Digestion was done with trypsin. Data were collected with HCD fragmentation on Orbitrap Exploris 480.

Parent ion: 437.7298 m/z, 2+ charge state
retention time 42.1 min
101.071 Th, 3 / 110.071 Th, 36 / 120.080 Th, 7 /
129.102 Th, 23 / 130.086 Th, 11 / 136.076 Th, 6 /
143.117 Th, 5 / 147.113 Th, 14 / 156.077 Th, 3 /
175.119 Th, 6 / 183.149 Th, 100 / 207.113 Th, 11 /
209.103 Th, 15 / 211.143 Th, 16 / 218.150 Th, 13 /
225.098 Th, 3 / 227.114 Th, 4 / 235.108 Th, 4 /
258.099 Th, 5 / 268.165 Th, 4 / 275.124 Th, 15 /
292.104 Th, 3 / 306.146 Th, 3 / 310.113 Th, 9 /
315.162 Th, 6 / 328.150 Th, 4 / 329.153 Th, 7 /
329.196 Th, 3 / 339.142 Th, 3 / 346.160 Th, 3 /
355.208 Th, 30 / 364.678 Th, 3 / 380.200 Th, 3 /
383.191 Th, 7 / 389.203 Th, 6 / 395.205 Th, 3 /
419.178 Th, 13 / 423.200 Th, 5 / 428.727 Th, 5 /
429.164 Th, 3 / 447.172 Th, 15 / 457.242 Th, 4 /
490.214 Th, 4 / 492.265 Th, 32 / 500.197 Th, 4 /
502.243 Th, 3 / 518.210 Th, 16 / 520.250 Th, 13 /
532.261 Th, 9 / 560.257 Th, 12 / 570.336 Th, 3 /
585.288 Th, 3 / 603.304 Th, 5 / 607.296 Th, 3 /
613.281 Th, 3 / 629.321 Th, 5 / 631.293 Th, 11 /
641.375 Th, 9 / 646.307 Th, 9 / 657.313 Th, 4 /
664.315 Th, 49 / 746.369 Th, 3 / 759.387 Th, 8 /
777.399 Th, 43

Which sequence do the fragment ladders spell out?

The precursor m/z of 437.7298 at charge 2+ translates to a neutral mass of 873.445 Da.

y series, read from the C-terminus, starting from water plus a proton (19.018):
y1 147.113: +128.095 = K
y2 218.150: +71.037 = A
y3 355.208: +137.058 = H
y4 492.265: +137.057 = H
y5 607.296: +115.031 = D
y6 664.315: +57.019 = G
y7 777.399: +113.084 = L/I
From the final y ion to the whole peptide (MH+): 97.05 = P

b-ion ladder, read starting at the N-terminus, from a single proton (1.007):
b2 211.143: +210.136 = tentatively L/I + P, order unknown
b3 268.165: +57.022 = G
b4 383.191: +115.026 = D
b5 520.250: +137.059 = H
b6 657.313: +137.063 = H
Gap from the last b ion to MH+ - H2O: 199.13 = tentatively A + K, order unknown

Spectrum assigned to PLGDHHAK (calc. 873.446 Da). The ladders do not distinguish L from I.

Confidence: 0.99
Peak annotations: 183.15 -> a2, 664.32 -> y6, 777.40 -> y7, 110.07 -> H immonium, 492.27 -> y4, 355.21 -> y3, 129.10 -> y1-H2O, 211.14 -> b2, 275.12 -> int(HH), 209.10 -> int(HA), 447.17 -> int(GDHH), 147.11 -> y1, 520.25 -> b5, 218.15 -> y2, 130.09 -> y1-NH3, 646.31 -> y6-H2O, 310.11 -> int(GDH), 759.39 -> y7-H2O, 383.19 -> b4, 389.20 -> y7++, 428.73 -> parent-H2O++, 423.20 -> int(LGDH), 657.31 -> b6, 268.17 -> b3, 346.16 -> int(HHA), 380.20 -> y7-H2O++, 607.30 -> y5, 364.68 -> b7++, 502.24 -> b5-H2O